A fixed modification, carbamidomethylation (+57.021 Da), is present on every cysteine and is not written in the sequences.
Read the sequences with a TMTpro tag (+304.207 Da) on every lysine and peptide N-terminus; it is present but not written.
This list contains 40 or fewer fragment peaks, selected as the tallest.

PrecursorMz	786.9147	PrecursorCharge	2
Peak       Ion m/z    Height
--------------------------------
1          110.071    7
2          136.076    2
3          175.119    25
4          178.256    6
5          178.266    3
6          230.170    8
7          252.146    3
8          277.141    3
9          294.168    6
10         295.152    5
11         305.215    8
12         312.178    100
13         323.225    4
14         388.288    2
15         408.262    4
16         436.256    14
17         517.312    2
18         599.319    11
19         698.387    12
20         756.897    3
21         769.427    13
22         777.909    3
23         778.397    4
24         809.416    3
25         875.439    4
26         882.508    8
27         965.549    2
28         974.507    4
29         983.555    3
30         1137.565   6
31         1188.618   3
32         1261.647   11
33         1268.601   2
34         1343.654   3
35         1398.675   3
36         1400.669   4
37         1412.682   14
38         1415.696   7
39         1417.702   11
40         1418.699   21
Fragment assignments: y1 +R = 175.119, y2 +H = 312.178, y7 = 875.439, y8 +V = 974.507, y9 +Y = 1137.565, b1 +M = 436.256, b2 +Y = 599.319, b3 +V = 698.387, b4 +A = 769.427, b5 +L = 882.508, b6 +T = 983.555, b8 +YD = 1261.647, y2-H2O = 294.168, y2-NH3 = 295.152, b6-H2O = 965.549, a1 = 408.262, precursor-H2O 2+ = 777.909, precursor-NH3 2+ = 778.397, imm. H = 110.071, imm. Y = 136.076, tag ion = 305.215
Proposed sequence: MYVALTYDHR [0.99]
Modifications: only the fixed ones | Formula: C65[13C]7H110N16[15N]2O19S | From protein: Dihydrolipoyllysine-residue succinyltransferase component of 2-oxoglutarate dehydrogenase complex, mitochondrial (Dlst, Q9D2G2) | Taxon: Mus musculus | Observed mass: 1571.815 Da | Specificity: one end was not made by the enzyme

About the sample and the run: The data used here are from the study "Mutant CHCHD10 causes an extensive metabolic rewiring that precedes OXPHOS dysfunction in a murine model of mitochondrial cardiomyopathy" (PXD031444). This one is from Mus musculus. The proteins were cleaved with trypsin. The peptide ions were fragmented by HCD; the mass spectrometer was Orbitrap Fusion Lumos.